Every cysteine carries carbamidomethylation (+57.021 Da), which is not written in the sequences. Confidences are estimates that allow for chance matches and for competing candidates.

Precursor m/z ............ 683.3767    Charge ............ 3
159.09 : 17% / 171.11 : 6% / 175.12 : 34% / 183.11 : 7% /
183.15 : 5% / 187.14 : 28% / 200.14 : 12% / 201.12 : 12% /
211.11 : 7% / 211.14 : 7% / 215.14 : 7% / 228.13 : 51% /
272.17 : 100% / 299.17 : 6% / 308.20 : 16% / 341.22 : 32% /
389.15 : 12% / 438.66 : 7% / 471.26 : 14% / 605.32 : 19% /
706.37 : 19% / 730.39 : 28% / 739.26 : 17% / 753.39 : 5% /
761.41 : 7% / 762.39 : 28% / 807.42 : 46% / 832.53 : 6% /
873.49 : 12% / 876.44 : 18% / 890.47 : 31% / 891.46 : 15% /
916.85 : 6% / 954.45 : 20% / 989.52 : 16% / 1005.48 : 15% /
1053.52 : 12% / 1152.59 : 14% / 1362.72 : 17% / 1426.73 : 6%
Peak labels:
- y1, 175.12
- y5, 605.32
- y6, 706.37
- y7, 807.42
- y8, 954.45
- y9, 1053.52
- y12, 1426.73
- y13++, 762.39
- b2, 228.13
- b3, 341.22
- b8, 832.53
- y9-CH4SO, 989.52
- y10-CH4SO, 1152.59
- y12-CH4SO, 1362.72
- y13-CH4SO++, 730.39
- y13-H2O++, 753.39
- b2-NH3, 211.11
- a2, 200.14
- internal PL-CO, 183.15
- internal TL-CO, 187.14
- internal PL, 211.14
- internal TL, 215.14
- internal PPL, 308.20
Sequence: INLIAPPLYVM(ox)TTSTLER
Conf.: 99%
Calculated mass: 2047.1024 Da; Precursor mass error: +2.9 ppm; Intensity explained: 59%; Cleavages seen: 11 of 17; Precursor neutral mass: 2047.108 Da; Order not shown by the fragments: I1-N2, I4-A5, P7-L8, S14-E17

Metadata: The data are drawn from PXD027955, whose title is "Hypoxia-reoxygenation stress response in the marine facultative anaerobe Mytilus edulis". Sample organism: Mytilus edulis. Sample details: material: digestive gland mitochondria; extract: phosphoprotein enrichment; treatment: hypoxia-reoxygenation (10 min anoxia, 15 min reoxygenation). Protease for the digest: trypsin. Instrument used: Q Exactive.